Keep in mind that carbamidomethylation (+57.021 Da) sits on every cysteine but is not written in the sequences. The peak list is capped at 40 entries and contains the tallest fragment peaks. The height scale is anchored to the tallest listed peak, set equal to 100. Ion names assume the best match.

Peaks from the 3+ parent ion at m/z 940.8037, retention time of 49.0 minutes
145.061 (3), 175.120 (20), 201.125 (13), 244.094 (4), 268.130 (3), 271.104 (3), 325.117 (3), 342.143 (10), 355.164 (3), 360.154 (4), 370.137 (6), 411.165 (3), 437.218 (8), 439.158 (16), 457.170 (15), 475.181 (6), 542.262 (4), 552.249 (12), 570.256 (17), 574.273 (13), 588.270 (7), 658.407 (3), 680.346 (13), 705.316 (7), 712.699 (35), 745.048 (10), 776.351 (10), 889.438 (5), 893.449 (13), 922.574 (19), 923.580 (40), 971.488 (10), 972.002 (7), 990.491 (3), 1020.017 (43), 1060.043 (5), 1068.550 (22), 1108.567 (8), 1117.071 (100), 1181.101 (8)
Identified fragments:
ion	m/z
internal-SG	145.06
y1+	175.12
a2+	201.13
b4-H2O+	355.16
b7-H2O+	570.26
b7+	588.27
y5+	658.41
y17++	893.45
y19++	971.49
y20++	1020.02
y21-NH3++	1060.04
y21++	1068.55
y22-NH3++	1108.57
y22++	1117.07
y24++	1181.10
Rank 1: DLSGSGAPPPGVGAQAAAAAEEEEREVVR, probability 90%
Modifications: none; Theoretical neutral mass: 2819.3686 Da; Mass error: +7.3 ppm; Backbone bonds with an ion: 8 of 28; Protein: TBC1 domain family member 25 (TBC1D25, Q3MII6); Position in protein: 9-37; Taxon: Homo sapiens; Measured neutral mass: 2819.389 Da

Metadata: Sample species: Homo sapiens. Fragmentation = HCD.